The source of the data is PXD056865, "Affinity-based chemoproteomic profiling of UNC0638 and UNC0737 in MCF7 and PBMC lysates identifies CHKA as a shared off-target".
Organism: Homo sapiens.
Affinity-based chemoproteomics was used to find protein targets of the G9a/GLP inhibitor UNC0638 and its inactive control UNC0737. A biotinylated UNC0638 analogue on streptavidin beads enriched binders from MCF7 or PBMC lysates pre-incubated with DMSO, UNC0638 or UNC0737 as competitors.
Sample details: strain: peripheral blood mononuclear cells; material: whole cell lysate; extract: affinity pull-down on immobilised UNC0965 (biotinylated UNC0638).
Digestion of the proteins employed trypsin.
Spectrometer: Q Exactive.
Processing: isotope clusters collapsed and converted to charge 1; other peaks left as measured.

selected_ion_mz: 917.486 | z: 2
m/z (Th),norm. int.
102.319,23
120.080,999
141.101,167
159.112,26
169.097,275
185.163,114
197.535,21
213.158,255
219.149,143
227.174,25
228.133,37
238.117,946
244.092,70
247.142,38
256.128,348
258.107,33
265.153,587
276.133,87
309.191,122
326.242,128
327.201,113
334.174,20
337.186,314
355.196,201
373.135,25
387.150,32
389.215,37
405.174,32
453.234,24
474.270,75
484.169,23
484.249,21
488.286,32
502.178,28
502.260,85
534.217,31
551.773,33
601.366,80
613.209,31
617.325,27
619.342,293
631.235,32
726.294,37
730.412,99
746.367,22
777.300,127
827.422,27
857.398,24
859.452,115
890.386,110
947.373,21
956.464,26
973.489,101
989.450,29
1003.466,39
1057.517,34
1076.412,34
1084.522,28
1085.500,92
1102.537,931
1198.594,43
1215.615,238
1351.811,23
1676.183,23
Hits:
* VLIFQEENEIPASVFV (prob. 99%)
Mods: none
Calculated monoisotopic mass: 1832.9560 Da
Bonds covered: 9 of 15
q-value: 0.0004
Organism: Homo sapiens
Fragment annotation:
265.153	y2
619.342	y6
213.158	b2
326.242	b3
601.366	b5
730.412	b6
859.452	b7
973.489	b8
1102.537	b9
1215.615	b10
247.142	y2-H2O
956.464	b8-NH3
1084.522	b9-H2O
1198.594	b10-NH3
185.163	a2
141.101	internal PA-CO
169.097	internal PA
227.174	internal LI
238.117	internal PAS-H2O
244.092	internal EN
256.128	internal PAS
258.107	internal QE
276.133	internal FQ
334.174	internal SVF
355.196	internal PASV
373.135	internal EEN
387.150	internal QEE
389.215	internal IFQ
405.174	internal FQE
502.178	internal EENE
534.217	internal FQEE
120.080	immonium F